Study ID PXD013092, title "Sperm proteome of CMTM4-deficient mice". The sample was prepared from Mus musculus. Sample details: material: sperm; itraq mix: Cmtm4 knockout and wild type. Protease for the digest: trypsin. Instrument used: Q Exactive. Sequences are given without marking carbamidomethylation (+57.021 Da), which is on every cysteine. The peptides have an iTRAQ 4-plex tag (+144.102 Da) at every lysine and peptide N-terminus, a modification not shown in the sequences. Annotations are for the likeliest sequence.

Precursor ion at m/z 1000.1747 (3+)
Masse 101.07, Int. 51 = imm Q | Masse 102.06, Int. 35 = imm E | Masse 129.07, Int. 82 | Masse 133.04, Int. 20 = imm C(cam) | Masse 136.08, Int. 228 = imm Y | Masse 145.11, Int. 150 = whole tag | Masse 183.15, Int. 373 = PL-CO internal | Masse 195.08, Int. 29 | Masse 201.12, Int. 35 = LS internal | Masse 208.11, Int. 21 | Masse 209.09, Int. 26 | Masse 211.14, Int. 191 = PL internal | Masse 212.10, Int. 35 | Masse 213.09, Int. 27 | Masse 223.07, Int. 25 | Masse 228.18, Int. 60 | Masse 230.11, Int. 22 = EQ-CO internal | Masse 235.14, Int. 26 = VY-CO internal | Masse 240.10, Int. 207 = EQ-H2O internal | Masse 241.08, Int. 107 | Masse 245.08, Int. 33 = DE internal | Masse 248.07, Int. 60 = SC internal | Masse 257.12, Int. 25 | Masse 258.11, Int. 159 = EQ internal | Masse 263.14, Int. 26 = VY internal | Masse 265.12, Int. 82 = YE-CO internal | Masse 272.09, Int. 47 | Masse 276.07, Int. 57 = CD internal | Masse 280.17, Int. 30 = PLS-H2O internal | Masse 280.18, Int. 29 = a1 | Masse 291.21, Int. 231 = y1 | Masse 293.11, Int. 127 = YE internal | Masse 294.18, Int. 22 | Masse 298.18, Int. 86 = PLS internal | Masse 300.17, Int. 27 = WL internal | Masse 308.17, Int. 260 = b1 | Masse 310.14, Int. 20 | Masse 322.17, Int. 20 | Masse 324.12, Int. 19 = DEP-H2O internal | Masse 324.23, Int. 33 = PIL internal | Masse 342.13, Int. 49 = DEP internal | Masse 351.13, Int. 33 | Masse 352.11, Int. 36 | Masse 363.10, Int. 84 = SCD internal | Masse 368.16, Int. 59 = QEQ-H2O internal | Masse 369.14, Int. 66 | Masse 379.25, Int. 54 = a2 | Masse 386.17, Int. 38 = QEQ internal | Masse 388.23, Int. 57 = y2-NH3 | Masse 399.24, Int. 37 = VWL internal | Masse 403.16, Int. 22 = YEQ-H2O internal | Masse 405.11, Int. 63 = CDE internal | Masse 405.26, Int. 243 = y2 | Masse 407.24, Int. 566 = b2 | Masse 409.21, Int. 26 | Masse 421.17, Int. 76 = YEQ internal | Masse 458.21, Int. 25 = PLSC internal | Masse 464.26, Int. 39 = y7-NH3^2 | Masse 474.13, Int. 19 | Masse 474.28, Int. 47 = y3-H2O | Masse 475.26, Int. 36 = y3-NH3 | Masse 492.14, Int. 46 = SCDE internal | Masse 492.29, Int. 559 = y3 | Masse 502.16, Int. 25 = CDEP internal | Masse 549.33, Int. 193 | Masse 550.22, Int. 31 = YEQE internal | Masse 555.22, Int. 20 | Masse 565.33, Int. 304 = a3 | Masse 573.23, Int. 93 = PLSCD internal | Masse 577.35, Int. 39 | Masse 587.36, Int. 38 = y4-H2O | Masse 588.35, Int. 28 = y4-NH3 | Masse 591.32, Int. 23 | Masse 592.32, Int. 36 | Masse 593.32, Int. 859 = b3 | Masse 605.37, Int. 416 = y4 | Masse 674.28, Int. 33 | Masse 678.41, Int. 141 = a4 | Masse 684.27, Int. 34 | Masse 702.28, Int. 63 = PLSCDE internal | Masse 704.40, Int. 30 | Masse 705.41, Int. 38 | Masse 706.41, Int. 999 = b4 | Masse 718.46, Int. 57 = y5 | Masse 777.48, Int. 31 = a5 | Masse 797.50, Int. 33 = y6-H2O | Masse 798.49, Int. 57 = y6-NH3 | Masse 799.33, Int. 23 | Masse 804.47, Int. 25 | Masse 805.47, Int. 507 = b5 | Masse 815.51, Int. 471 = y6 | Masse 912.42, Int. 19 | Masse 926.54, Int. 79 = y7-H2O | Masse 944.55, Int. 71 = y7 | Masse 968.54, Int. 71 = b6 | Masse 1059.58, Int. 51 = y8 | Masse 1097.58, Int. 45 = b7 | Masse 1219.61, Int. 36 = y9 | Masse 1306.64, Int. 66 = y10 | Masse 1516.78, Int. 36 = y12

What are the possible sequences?
- YVWLVYEQEQPLSCDEPILSNK: near certain